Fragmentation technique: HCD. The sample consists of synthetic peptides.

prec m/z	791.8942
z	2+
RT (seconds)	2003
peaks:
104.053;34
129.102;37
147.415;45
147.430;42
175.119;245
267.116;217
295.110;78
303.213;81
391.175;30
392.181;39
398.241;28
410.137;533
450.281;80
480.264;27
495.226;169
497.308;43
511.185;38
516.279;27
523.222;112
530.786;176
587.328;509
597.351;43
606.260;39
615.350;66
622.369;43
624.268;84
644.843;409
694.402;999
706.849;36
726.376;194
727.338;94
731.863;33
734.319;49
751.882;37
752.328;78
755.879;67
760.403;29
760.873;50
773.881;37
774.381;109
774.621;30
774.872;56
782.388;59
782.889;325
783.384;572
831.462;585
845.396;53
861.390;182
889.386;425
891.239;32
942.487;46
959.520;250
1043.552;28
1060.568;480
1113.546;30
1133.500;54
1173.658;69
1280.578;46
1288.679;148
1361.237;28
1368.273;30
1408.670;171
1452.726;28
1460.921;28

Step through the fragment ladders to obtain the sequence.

The precursor ion at m/z 791.8942 carries charge 2+, so its neutral mass is 1581.774 Da.

y ladder as read from the C-terminus, with water plus a proton (19.018) as the base:
y1 175.119: +156.101 = R
y2 303.213: +128.094 = K
y3 450.281: +147.068 = F
y4 597.351: +147.070 = F
y5 694.402: +97.051 = P
y6 831.462: +137.060 = H
y7 959.520: +128.058 = Q
y8 1060.568: +101.048 = T
y9 1173.658: +113.090 = L/I
y10 1288.679: +115.021 = D
Difference between MH+ and the last y ion: 294.10 = perhaps F + M(+15.99), or M + Y (order unknown)

The b-ion series, read from the N-terminus, with a start of 1.007 (one proton):
b2 295.110: +294.103 = perhaps F + M(+15.99), or M + Y (order unknown)
b3 410.137: +115.027 = D
b4 523.222: +113.085 = L/I
b5 624.268: +101.046 = T
b6 752.328: +128.060 = Q
b7 889.386: +137.058 = H
b9 1133.500: +244.114 = perhaps F + P, or L/I + M (order unknown)
b10 1280.578: +147.078 = F
b11 1408.670: +128.092 = K
Delta mass, final b ion to full peptide (MH+ minus water): 156.10 = R

Together the steps give [294.103 Da]DLTQHPFFKR, with each open stretch written as its mass. I and L are not distinguished.

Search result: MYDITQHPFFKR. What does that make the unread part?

294.103 Da is MY, whose residues add up to 294.104.
Calculated mass 1581.776 Da; observed 1581.774 Da.

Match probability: 0.99
Peak labels:
175.119 → y1
303.213 → y2
450.281 → y3
597.351 → y4
694.402 → y5
831.462 → y6
959.520 → y7
480.264 → y7++
1060.568 → y8
530.786 → y8++
1173.658 → y9
587.328 → y9++
1288.679 → y10
644.843 → y10++
726.376 → y11++
295.110 → b2
410.137 → b3
523.222 → b4
624.268 → b5
752.328 → b6
889.386 → b7
1133.500 → b9
1280.578 → b10
1408.670 → b11
942.487 → y7-NH3
606.260 → b5-H2O
734.319 → b6-H2O
267.116 → a2
495.226 → a4
861.390 → a7
782.889 → parent-H2O++
783.384 → parent-NH3++
392.181 → internal YDI
104.053 → M immonium